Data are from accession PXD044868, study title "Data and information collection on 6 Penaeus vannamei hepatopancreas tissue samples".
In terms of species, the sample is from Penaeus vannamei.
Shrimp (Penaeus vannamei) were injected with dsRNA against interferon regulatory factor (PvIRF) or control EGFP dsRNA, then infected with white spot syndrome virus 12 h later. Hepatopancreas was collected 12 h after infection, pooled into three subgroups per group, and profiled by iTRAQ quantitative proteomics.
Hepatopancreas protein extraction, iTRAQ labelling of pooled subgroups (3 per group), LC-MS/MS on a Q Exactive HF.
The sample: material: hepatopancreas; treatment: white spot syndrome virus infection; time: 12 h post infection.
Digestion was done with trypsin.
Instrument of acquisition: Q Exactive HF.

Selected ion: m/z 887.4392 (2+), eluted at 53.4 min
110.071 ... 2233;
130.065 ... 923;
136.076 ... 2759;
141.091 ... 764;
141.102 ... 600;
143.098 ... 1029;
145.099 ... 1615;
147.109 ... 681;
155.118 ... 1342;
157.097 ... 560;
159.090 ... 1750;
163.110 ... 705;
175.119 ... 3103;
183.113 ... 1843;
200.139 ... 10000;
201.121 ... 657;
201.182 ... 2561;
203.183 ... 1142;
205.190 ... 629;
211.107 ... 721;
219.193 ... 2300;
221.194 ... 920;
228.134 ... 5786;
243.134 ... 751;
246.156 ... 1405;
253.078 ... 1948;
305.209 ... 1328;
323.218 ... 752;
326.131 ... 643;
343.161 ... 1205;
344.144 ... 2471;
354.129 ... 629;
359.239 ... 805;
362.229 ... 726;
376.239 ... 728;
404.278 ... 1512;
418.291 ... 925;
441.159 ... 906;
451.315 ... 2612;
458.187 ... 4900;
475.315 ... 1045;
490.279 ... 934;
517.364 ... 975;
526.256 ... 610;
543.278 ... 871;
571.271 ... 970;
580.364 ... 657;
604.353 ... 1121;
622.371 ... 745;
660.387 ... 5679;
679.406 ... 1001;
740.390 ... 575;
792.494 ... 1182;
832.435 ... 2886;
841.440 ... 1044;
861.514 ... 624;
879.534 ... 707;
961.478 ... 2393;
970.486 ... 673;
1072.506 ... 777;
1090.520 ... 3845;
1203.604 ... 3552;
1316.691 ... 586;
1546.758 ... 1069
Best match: NIDDIIEEGDGIMIAR
Confidence in the match: 99%
Modifications: none
Elemental formula: C74H124N20O28S
Monoisotopic mass: 1772.8615 Da
Bond coverage: 12 of 15
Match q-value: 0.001
Order taken from the database: N1-I2, G9-D10, G11-I12
What each peak is:
110.071 ... 2233 <?>;
130.065 ... 923 <?>;
136.076 ... 2759 <?>;
141.091 ... 764 <?>;
141.102 ... 600 <?>;
143.098 ... 1029 <?>;
145.099 ... 1615 <?>;
147.109 ... 681 <?>;
155.118 ... 1342 <?>;
157.097 ... 560 <?>;
159.090 ... 1750 <?>;
163.110 ... 705 <?>;
175.119 ... 3103 <y1>;
183.113 ... 1843 <?>;
200.139 ... 10000 <a2>;
201.121 ... 657 <?>;
201.182 ... 2561 <?>;
203.183 ... 1142 <?>;
205.190 ... 629 <?>;
211.107 ... 721 <b2-NH3>;
219.193 ... 2300 <?>;
221.194 ... 920 <?>;
228.134 ... 5786 <b2>;
243.134 ... 751 <int(IE)>;
246.156 ... 1405 <y2>;
253.078 ... 1948 <?>;
305.209 ... 1328 <?>;
323.218 ... 752 <?>;
326.131 ... 643 <b3-NH3>;
343.161 ... 1205 <b3>;
344.144 ... 2471 <int(IDD)>;
354.129 ... 629 <?>;
359.239 ... 805 <y3>;
362.229 ... 726 <?>;
376.239 ... 728 <?>;
404.278 ... 1512 <?>;
418.291 ... 925 <?>;
441.159 ... 906 <b4-NH3>;
451.315 ... 2612 <?>;
458.187 ... 4900 <b4>;
475.315 ... 1045 <?>;
490.279 ... 934 <y4>;
517.364 ... 975 <?>;
526.256 ... 610 <?>;
543.278 ... 871 <a5>;
571.271 ... 970 <b5>;
580.364 ... 657 <?>;
604.353 ... 1121 <?>;
622.371 ... 745 <?>;
660.387 ... 5679 <y6>;
679.406 ... 1001 <?>;
740.390 ... 575 <?>;
792.494 ... 1182 <?>;
832.435 ... 2886 <y8>;
841.440 ... 1044 <?>;
861.514 ... 624 <?>;
879.534 ... 707 <?>;
961.478 ... 2393 <y9>;
970.486 ... 673 <?>;
1072.506 ... 777 <y10-H2O>;
1090.520 ... 3845 <y10>;
1203.604 ... 3552 <y11>;
1316.691 ... 586 <y12>;
1546.758 ... 1069 <?>